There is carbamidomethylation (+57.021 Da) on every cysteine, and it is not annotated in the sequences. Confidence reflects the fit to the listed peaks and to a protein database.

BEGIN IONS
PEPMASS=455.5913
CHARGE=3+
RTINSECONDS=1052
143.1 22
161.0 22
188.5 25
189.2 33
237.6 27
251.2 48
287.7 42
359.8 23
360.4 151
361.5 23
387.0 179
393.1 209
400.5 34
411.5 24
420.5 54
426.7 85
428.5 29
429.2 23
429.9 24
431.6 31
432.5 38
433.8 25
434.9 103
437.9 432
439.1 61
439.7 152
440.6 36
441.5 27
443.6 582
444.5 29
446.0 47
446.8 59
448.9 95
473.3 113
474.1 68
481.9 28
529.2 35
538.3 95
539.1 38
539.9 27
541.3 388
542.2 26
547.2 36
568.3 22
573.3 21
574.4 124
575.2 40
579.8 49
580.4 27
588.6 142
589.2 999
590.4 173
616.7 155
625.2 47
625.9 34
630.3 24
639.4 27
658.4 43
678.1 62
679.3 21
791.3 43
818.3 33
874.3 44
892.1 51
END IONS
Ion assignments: 360.4 is y3, 473.3 is y4, 574.4 is y5, 818.3 is y7, 538.3 is y9²⁺, 589.2 is y10²⁺, 393.1 is y10³⁺, 639.4 is y11²⁺, 426.7 is y11³⁺, 189.2 is b2, 547.2 is b5, 678.1 is b6, 791.3 is b7, 446.8 is b8²⁺, 437.9 is b8-H2O²⁺, 387.0 is y10-H2O³⁺ or b7-H2O²⁺, 361.5 is y3 13C, 575.2 is y5 13C, 679.3 is b6 13C
Top candidate: STTEKMITLGKR, probability 99%
Molecular formula: C57H105N17O19S
Calculated mass: 1363.7493 Da
Error: +2.0 ppm
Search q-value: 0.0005
Source protein: Large ribosomal subunit protein bL17 (rplQ, A0A2T5IP66)
Species: Trichococcus patagoniensis
Residues the ladder does not order: E4-K5, G10-R12

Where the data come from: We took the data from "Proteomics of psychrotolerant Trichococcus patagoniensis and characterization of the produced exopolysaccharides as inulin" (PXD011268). The biological source of the sample is Trichococcus patagoniensis. The proteins had been digested by trypsin. The instrument in this experiment was LTQ Orbitrap; ions were fragmented by CID. Fragment tolerance: 0.5 m/z.